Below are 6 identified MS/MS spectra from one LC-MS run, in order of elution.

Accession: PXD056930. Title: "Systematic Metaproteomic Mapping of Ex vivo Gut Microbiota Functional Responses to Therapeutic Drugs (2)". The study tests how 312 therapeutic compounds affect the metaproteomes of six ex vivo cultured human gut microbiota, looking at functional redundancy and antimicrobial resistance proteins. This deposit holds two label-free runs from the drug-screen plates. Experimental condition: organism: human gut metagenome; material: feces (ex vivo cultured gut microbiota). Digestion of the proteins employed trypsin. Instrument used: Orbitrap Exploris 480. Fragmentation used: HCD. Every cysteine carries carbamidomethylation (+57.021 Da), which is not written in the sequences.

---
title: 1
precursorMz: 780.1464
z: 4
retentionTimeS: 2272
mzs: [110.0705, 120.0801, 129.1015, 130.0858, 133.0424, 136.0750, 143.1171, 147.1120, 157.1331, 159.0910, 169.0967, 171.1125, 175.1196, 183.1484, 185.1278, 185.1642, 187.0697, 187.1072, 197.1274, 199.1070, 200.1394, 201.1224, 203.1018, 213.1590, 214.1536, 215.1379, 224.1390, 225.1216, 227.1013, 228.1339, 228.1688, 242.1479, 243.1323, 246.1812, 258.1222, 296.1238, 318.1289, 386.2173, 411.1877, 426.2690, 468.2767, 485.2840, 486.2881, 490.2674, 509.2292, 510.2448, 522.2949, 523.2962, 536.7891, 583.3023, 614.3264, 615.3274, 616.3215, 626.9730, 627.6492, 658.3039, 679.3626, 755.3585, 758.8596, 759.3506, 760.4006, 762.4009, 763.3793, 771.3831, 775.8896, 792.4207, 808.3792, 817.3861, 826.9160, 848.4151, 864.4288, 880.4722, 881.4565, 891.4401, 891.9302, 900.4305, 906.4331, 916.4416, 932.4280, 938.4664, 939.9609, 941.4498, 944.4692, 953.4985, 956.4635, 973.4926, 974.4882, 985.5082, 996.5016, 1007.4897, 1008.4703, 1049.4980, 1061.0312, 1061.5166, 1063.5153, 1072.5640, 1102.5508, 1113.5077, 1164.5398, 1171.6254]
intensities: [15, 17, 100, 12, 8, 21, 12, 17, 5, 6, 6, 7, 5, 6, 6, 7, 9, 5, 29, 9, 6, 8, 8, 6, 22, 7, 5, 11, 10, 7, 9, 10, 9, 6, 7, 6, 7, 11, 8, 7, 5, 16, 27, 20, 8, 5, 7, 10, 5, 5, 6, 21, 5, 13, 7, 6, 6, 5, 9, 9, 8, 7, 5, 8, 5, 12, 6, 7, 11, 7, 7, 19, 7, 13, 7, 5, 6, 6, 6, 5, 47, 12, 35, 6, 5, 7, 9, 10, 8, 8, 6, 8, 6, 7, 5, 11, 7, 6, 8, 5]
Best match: QLEGVCPNHLTGIDPESVVKPEEVPM[+15.9949]VK - 90%
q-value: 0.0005
Order not shown by the fragments: Q1-L2, E3-V5, C6-L10, T11-D14, P15-E16, S17-V18, P21-V24, P25-M26
Peak labels:
| m/z | ion |
|---|---|
| 110.07 | imm H |
| 129.10 | y1-H2O |
| 130.09 | y1-NH3 |
| 133.04 | imm C(cam) |
| 147.11 | y1 |
| 214.15 | a2 |
| 224.14 | b2-H2O |
| 225.12 | b2-NH3 |
| 228.17 | y2-H2O |
| 242.15 | b2 |
| 246.18 | y2 |
| 411.19 | b4-NH3 |
| 426.27 | y4-CH4SO |
| 490.27 | y4 |
| 509.23 | b9-H2O^2 |
| 510.24 | b5-NH3 |
| 536.79 | y9^2 |
| 679.36 | y12^2 |
| 758.86 | b14-H2O^2 |
| 759.35 | b14-NH3^2 |
| 775.89 | precursor-NH3^4 |
| 792.42 | y14^2 |
| 864.43 | y23^3 |
| 880.47 | y8-CH4SO |
| 944.47 | y8 |
| 985.51 | y18^2 |
| 1072.56 | y9 |
| 1171.63 | y10 |

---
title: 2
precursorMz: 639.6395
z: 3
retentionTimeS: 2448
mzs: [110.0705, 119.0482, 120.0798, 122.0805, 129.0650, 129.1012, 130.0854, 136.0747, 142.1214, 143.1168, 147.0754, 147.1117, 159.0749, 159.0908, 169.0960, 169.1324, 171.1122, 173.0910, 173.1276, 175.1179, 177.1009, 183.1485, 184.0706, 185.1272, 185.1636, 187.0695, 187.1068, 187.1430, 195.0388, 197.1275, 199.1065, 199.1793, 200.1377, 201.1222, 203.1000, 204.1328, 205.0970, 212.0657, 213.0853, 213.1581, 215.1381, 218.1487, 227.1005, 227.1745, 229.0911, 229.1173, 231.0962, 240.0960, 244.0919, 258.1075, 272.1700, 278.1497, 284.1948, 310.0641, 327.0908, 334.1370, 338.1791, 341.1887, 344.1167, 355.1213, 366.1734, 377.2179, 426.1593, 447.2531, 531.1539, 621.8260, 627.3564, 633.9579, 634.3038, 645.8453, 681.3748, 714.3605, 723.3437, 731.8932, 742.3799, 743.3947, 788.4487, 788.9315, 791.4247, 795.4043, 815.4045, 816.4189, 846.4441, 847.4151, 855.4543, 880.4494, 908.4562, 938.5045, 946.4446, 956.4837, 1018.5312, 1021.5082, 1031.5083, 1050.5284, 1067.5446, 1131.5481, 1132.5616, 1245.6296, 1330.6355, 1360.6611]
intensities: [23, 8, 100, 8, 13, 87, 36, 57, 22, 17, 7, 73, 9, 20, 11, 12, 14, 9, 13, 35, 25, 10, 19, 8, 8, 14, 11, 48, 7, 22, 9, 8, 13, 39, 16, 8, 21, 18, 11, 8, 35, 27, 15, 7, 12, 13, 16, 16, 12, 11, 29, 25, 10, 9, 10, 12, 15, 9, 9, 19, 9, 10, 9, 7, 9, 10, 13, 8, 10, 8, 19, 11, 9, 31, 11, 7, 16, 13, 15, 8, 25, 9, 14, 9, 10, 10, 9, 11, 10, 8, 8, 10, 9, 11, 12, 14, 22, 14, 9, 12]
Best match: ITEQDAQEM[+15.9949]IDHLVMK - 99%
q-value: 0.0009
Order not shown by the fragments: I1-T2, E3-Q4, A6-Q7, E8-M9, H12-L13
Peak labels:
| m/z | ion |
|---|---|
| 110.07 | imm H |
| 129.10 | y1-H2O |
| 130.09 | y1-NH3 |
| 147.11 | y1 |
| 187.14 | a2 |
| 197.13 | b2-H2O |
| 215.14 | b2 |
| 278.15 | y2 |
| 377.22 | y3 |
| 627.36 | y5 |
| 633.96 | precursor-NH3^3 |
| 723.34 | y12^2 |
| 742.38 | y6 |
| 855.45 | y7 |
| 938.50 | y8-CH4SO |
| 1067.54 | y9-CH4SO |
| 1131.55 | y9 |
| 1330.64 | y11 |

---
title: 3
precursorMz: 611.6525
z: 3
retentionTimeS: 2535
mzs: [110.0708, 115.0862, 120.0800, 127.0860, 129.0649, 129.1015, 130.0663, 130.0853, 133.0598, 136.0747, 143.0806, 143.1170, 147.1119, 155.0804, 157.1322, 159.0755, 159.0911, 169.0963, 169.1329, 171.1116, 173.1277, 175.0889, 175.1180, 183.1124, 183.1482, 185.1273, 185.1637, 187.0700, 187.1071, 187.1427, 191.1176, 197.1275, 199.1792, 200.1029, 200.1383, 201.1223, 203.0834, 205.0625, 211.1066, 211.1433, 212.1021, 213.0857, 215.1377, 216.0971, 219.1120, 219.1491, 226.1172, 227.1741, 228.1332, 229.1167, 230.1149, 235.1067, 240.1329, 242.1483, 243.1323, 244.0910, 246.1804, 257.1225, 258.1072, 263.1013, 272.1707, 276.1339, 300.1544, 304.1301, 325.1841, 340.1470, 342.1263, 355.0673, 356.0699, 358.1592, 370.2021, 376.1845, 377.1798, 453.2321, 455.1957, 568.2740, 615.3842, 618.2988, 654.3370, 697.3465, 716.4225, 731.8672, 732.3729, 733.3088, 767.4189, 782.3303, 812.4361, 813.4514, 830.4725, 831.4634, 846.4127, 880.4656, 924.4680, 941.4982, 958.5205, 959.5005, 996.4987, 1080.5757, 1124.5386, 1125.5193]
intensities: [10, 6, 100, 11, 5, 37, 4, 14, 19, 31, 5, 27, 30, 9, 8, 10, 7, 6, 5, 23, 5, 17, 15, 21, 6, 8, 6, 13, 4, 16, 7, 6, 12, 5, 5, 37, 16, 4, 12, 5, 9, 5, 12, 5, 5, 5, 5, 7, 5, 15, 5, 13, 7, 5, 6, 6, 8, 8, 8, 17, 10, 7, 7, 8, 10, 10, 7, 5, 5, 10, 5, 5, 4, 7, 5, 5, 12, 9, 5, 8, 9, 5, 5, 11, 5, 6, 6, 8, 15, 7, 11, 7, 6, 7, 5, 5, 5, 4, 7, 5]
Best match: EVELADAFQNTGAQLVK - 99%
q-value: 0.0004
Order not shown by the fragments: E1-V2, L4-F8, G12-L15
Peak labels:
| m/z | ion |
|---|---|
| 120.08 | imm F |
| 129.10 | y1-H2O |
| 130.09 | y1-NH3 |
| 147.11 | y1 |
| 201.12 | a2 |
| 211.11 | b2-H2O |
| 229.12 | b2 |
| 246.18 | y2 |
| 257.12 | GAQ internal |
| 258.11 | ADA internal |
| 300.15 | LAD internal |
| 340.15 | b3-H2O |
| 358.16 | b3 |
| 453.23 | b4-H2O |
| 615.38 | y6 |
| 716.42 | y7 |
| 813.45 | y8-NH3 |
| 830.47 | y8 |
| 941.50 | y9-NH3 |
| 958.52 | y9 |

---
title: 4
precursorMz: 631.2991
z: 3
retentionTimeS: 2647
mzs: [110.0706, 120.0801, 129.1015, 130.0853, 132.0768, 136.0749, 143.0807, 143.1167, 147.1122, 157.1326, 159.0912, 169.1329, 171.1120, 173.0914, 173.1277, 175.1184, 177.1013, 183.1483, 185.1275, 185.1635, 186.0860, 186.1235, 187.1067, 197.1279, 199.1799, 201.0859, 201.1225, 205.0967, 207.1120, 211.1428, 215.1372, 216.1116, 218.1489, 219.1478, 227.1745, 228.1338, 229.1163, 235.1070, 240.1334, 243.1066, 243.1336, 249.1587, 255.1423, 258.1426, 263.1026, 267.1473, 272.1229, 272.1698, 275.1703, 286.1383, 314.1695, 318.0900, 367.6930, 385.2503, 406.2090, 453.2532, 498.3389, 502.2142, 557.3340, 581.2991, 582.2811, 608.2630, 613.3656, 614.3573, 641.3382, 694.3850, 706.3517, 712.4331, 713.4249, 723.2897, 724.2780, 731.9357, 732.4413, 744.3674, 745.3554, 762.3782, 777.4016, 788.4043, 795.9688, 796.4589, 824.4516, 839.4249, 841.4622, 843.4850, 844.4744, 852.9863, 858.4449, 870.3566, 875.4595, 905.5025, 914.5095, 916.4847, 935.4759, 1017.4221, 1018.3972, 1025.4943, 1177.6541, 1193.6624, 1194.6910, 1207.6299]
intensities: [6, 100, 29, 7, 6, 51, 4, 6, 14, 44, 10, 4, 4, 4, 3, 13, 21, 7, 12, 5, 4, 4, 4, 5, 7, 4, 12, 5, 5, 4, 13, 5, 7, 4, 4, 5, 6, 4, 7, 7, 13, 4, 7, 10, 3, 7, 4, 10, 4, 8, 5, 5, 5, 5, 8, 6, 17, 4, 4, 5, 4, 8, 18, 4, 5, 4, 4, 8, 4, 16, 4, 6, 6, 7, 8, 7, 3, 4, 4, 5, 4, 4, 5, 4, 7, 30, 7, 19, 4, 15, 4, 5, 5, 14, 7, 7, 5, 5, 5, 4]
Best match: QKDGVAYLFFDSDMQK - 99%
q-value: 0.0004
Order not shown by the fragments: Q1-Y7, S12-D13
Peak labels:
| m/z | ion |
|---|---|
| 120.08 | b2-H2O^2 |
| 129.10 | y1-H2O |
| 130.09 | y1-NH3 |
| 136.07 | imm Y |
| 147.11 | y1 |
| 228.13 | GVA internal |
| 240.13 | b2-NH3 |
| 258.14 | y2-NH3 |
| 272.12 | DGV internal |
| 275.17 | y2 |
| 318.09 | DSD internal |
| 406.21 | y3 |
| 581.30 | b6-H2O |
| 582.28 | b6-NH3 |
| 608.26 | y5 |
| 723.29 | y6 |
| 744.37 | b7-H2O |
| 745.36 | b7-NH3 |
| 762.38 | b7 |
| 858.44 | b8-NH3 |
| 870.36 | y7 |
| 875.46 | b8 |
| 1017.42 | y8 |
Looks chimeric with: AINQIRPLAAEVDLIPR [z=3] - y1 175.12, b2 185.13, y2 272.17, y3 385.25, y4 498.34, y5 613.37, y6 712.43, b11 1177.65

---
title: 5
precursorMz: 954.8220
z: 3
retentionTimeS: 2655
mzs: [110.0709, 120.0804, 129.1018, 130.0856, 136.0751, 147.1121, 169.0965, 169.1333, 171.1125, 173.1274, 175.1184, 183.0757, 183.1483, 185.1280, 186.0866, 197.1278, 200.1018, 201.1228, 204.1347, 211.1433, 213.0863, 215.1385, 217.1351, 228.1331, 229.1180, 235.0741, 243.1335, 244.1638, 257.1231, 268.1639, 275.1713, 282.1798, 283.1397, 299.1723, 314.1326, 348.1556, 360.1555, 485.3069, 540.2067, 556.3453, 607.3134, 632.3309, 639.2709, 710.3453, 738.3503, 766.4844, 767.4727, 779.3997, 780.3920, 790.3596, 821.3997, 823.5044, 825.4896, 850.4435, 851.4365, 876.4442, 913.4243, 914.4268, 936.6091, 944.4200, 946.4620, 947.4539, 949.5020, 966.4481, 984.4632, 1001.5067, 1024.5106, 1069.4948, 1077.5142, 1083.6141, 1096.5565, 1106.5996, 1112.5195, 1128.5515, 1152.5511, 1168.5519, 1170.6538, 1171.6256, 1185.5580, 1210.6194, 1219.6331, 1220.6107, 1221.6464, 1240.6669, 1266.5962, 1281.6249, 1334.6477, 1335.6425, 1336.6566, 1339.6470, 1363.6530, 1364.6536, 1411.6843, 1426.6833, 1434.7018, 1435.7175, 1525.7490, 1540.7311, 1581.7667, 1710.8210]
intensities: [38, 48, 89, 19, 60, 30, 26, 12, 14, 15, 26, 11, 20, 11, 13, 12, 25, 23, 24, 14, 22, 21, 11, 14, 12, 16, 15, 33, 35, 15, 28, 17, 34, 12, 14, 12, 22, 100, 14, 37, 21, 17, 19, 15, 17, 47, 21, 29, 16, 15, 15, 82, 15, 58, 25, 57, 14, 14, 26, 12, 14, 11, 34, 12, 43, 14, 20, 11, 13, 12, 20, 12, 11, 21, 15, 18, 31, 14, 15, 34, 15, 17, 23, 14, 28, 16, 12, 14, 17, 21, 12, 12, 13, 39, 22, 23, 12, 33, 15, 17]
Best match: YKDIYTEAPANPDTLSM[+15.9949]LGPIAPLAGK - 99%
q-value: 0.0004
Order not shown by the fragments: Y1-E7, P9-A10, D13-T14, M17-L18, P20-I21, P23-L24
Peak labels:
| m/z | ion |
|---|---|
| 129.10 | y1-H2O |
| 130.09 | y1-NH3 |
| 136.08 | imm Y |
| 147.11 | y1 |
| 204.13 | y2 |
| 268.16 | LGP internal |
| 275.17 | y3 |
| 282.18 | PIA internal |
| 283.14 | PAN internal |
| 314.13 | PDT internal |
| 348.16 | LSM[+15.9949] internal |
| 485.31 | y5 |
| 556.35 | y6 |
| 766.48 | y8 |
| 790.36 | b14^2 |
| 823.50 | y9 |
| 913.42 | b7 |
| 914.43 | b7+i |
| 966.45 | b8-H2O |
| 984.46 | b8 |
| 1083.61 | y11 |
| 1152.55 | b10 |
| 1170.65 | y12 |
| 1219.63 | y24-H2O^2 |
| 1266.60 | b11 |
| 1363.65 | b12 |
| 1364.65 | b12+i |

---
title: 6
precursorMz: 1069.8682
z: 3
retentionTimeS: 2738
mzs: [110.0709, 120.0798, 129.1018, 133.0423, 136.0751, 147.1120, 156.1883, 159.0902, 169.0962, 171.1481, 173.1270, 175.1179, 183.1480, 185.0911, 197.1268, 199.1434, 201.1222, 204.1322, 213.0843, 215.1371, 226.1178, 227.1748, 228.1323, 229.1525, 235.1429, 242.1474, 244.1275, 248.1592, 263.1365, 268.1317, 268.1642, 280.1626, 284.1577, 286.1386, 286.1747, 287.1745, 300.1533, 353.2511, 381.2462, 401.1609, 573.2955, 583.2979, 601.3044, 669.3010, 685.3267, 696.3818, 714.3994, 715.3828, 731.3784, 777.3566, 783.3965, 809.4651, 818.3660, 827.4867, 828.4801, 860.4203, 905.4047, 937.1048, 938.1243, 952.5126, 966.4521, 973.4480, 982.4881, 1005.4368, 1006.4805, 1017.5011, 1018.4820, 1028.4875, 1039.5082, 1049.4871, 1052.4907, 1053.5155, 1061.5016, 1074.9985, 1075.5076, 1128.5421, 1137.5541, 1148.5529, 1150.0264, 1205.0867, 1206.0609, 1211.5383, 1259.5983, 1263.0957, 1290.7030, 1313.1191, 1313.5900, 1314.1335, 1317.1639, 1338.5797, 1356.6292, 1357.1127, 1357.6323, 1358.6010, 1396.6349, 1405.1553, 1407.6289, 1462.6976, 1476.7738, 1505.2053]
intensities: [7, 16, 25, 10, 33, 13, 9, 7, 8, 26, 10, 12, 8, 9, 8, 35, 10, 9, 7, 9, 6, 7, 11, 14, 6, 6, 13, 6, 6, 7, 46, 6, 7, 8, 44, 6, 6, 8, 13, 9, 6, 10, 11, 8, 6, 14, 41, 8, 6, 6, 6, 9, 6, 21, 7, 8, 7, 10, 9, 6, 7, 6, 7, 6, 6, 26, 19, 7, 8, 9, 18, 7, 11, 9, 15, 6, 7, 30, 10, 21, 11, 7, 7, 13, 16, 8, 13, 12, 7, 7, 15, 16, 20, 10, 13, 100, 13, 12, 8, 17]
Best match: VVSLPSTDIFDAQDEEYRESVLPSNVAAR - 90%
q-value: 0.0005
Order not shown by the fragments: T7-D8, A12-D14, E15-V21, P23-A28
Peak labels:
| m/z | ion |
|---|---|
| 120.08 | imm F |
| 136.08 | imm Y |
| 171.15 | a2 |
| 173.13 | SL-CO internal |
| 175.12 | y1 |
| 185.09 | PS internal |
| 199.14 | b2 |
| 201.12 | SL internal |
| 242.15 | VAA internal |
| 268.16 | b3-H2O |
| 286.14 | PST internal |
| 286.17 | b3 |
| 381.25 | b4-H2O |
| 696.38 | y7-H2O |
| 714.40 | y7 |
| 809.47 | y8-H2O |
| 827.49 | y8 |
| 860.42 | y15^2 |
| 973.45 | y17-NH3^2 |
| 1017.50 | y18^2 |
| 1075.00 | y19^2 |
| 1075.51 | y19^2+i |
| 1148.55 | y20^2 |
| 1205.09 | y21^2 |
| 1313.12 | y23^2 |
| 1356.63 | y24^2 |
| 1396.63 | y25-NH3^2 |
| 1405.16 | y25^2 |
| 1505.21 | y27^2 |